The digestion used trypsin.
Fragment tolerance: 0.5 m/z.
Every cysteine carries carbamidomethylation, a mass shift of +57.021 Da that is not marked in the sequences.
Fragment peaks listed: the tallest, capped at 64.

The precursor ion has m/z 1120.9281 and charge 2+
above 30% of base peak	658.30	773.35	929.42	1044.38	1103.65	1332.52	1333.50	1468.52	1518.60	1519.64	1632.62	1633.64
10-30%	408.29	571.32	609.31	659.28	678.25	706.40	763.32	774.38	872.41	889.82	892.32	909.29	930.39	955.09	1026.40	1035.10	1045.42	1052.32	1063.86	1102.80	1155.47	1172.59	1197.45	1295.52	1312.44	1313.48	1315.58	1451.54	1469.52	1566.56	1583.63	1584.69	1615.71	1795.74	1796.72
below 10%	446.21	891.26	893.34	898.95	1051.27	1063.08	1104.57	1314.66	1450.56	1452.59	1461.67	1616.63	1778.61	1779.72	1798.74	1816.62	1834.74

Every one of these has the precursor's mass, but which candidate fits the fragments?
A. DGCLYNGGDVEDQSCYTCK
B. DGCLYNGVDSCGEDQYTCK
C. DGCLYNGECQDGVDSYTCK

C - DGCLYNGECQDGVDSYTCK.

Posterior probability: 99%
Labelled peaks:
* 408.29 = y3
* 571.32 = y4
* 658.30 = y5
* 773.35 = y6
* 872.41 = y7
* 929.42 = y8
* 1044.38 = y9
* 1172.59 = y10
* 1332.52 = y11
* 1461.67 = y12
* 1518.60 = y13
* 1632.62 = y14
* 1795.74 = y15
* 955.09 = y16^2
* 1035.10 = y17^2
* 446.21 = b4
* 609.31 = b5
* 909.29 = b8
* 1197.45 = b10
* 1312.44 = b11
* 1468.52 = b13
* 1583.63 = b14
* 1155.47 = y10-NH3
* 1315.58 = y11-NH3
* 1615.71 = y14-NH3
* 706.40 = b6-NH3
* 763.32 = b7-NH3
* 891.26 = b8-H2O
* 892.32 = b8-NH3
* 1052.32 = b9-NH3
* 1295.52 = b11-NH3
* 1450.56 = b13-H2O
* 1451.54 = b13-NH3
* 1566.56 = b14-NH3
* 1816.62 = b16-NH3
* 659.28 = y5 isotope
* 774.38 = y6 isotope
* 893.34 = b8-NH3 isotope
* 930.39 = y8 isotope
* 1045.42 = y9 isotope
* 1313.48 = b11 isotope
* 1333.50 = y11 isotope
* 1452.59 = b13-NH3 isotope
* 1469.52 = b13 isotope
* 1519.64 = y13 isotope
* 1584.69 = b14 isotope
* 1616.63 = y14-NH3 isotope
* 1633.64 = y14 isotope
* 1796.72 = y15 isotope